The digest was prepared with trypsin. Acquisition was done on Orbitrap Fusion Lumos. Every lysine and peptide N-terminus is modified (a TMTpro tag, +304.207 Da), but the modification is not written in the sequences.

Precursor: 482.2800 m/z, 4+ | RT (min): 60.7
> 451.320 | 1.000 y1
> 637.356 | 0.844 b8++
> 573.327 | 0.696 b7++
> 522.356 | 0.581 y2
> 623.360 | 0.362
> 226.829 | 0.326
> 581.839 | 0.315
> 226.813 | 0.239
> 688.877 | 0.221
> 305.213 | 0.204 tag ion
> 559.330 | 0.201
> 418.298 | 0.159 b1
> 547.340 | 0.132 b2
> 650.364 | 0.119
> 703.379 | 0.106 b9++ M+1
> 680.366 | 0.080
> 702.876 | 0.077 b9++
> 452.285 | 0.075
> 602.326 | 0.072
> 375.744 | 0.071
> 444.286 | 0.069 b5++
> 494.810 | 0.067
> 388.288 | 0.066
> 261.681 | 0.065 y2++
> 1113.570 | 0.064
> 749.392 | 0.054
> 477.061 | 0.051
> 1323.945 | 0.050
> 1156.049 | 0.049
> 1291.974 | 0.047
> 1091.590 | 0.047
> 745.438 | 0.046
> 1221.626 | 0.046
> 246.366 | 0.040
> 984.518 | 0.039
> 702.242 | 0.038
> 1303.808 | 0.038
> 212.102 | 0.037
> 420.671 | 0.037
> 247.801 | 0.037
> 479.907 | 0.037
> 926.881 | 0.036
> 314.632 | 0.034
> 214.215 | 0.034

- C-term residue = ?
  That is lysine (K).

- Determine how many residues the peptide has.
  11 residues in total.

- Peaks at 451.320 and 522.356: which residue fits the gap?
  That is a gap of 71.036, so it matches alanine (A) (residue mass 71.037).

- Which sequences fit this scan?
  LEALREEQMAK (99%)

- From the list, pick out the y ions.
  y1 and y2.

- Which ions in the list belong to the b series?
  b1, b2, b5, b7, b8 and b9.

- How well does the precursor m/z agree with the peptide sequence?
  theoretical_mz=482.2798; error=+0.4 ppm.